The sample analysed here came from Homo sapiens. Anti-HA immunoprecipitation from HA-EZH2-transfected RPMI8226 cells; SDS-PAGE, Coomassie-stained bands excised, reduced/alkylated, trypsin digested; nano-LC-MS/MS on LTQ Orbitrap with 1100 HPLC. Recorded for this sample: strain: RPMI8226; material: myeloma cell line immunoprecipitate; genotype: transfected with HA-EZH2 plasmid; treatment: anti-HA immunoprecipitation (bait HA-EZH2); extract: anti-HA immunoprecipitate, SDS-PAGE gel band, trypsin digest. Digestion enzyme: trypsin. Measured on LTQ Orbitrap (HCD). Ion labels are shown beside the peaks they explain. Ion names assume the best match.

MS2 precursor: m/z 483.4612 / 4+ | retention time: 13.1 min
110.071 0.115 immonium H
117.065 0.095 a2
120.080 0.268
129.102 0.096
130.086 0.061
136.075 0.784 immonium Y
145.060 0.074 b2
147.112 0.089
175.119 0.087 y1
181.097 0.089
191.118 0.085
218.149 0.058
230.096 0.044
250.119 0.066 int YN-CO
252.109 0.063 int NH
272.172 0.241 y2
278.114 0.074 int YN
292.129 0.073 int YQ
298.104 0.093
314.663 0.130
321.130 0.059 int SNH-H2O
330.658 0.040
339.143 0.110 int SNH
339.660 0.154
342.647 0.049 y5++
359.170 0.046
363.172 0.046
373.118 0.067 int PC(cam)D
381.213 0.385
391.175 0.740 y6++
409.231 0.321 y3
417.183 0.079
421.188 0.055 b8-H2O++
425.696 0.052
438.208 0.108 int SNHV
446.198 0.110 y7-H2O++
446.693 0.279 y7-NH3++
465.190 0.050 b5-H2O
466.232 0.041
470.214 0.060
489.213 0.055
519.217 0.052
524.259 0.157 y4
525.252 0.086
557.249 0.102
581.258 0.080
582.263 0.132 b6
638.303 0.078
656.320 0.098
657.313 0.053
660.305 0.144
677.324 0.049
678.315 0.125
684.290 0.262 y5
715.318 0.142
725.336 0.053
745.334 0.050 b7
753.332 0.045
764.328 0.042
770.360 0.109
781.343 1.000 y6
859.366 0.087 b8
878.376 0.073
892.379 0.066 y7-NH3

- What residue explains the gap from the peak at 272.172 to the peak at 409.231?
  The spacing of 137.059 matches histidine (H), whose residue mass is 137.059.

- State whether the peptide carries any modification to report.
  Yes, the peptide has carbamidomethylation on C12.

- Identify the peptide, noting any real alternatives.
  {"GSSNHVYNYQPC(cam)DHPR": "almost certain"}

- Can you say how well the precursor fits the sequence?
  Calculation gives m/z 483.4617, hence an error of -1.0 ppm.

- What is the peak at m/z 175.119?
  For m/z 175.119, the assignment is y1: the last residue (R), charge 1+.